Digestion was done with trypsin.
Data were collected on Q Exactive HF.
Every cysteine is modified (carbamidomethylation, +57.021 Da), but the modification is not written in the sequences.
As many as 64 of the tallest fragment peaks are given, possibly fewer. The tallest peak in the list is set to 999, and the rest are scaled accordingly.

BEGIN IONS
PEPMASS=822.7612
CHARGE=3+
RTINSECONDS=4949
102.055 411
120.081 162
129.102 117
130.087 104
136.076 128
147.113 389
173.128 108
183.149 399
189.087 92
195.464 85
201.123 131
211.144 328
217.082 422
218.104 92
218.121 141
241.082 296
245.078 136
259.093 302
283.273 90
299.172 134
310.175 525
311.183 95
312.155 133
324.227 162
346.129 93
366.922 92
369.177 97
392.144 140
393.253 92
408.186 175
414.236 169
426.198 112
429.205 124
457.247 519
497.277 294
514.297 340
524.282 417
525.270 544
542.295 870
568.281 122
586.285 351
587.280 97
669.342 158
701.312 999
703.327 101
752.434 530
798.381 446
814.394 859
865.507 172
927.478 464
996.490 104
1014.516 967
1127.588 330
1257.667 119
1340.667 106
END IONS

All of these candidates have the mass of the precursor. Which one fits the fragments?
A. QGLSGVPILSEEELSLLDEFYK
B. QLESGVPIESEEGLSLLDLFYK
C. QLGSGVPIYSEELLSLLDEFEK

The answer is A.

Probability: 99%
Peak labels: 102.055 imm(E); 120.081 imm(F); 129.102 y1-H2O; 130.087 y1-NH3; 136.076 imm(Y); 147.113 y1; 173.128 internal LS-CO; 183.149 internal PI-CO; 189.087 internal SE-CO; 201.123 internal LS; 211.144 internal PI; 217.082 internal SE; 241.082 internal EE-H2O; 245.078 internal DE; 259.093 internal EE; 299.172 b3; 310.175 y2; 324.227 internal PIL; 369.177 b4-NH3; 392.144 internal DEF; 426.198 b5-NH3; 457.247 y3; 514.297 a6; 524.282 b6-H2O; 525.270 b6-NH3; 542.295 b6; 568.281 y4-H2O; 586.285 y4; 669.342 internal PILSEE; 701.312 y5; 752.434 b8; 814.394 y6; 865.507 b9; 927.478 y7; 996.490 y8-H2O; 1014.516 y8; 1127.588 y9